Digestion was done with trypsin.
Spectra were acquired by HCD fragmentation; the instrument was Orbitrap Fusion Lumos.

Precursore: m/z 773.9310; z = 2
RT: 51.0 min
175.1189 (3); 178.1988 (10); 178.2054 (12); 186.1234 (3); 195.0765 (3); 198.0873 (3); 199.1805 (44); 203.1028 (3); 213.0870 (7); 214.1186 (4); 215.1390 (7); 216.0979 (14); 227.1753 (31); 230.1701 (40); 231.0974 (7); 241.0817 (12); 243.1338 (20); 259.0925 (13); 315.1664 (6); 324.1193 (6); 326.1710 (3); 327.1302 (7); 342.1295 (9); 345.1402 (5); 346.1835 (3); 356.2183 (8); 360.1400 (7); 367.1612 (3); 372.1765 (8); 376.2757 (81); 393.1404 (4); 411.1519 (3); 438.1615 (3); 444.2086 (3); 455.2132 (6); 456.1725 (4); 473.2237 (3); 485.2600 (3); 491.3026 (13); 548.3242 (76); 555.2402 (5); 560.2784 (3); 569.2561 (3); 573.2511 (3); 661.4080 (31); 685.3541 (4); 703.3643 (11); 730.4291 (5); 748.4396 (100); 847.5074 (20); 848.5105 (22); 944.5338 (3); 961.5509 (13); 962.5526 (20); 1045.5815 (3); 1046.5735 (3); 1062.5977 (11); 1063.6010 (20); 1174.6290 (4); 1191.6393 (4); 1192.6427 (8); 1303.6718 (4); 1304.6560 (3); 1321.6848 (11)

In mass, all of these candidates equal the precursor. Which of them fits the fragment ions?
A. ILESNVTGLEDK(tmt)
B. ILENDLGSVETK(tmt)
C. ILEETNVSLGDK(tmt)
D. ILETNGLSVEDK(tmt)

(C)

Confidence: firm
Assignments: 186.12 [int. NV-28], 198.09 [int. TN-18], 199.18 [a2], 203.10 [int. ET-28], 213.09 [int. ET-18], 214.12 [int. NV], 215.14 [int. LE-28], 216.10 [int. TN], 227.18 [b2], 230.17 [intact tag], 231.10 [int. ET], 241.08 [int. EE-18], 243.13 [int. LE], 259.09 [int. EE], 315.17 [int. TNV], 327.13 [int. ETN-18], 342.13 [int. EET-18], 345.14 [int. ETN], 356.22 [b3], 360.14 [int. EET], 372.18 [int. LEE], 376.28 [y1], 444.21 [int. ETNV], 473.22 [int. LEET], 485.26 [b4], 491.30 [y2], 548.32 [y3], 661.41 [y4], 730.43 [y5-18], 748.44 [y5], 847.51 [y6], 848.51 [y6 13C], 961.55 [y7], 1045.58 [y8-17], 1062.60 [y8], 1191.64 [y9]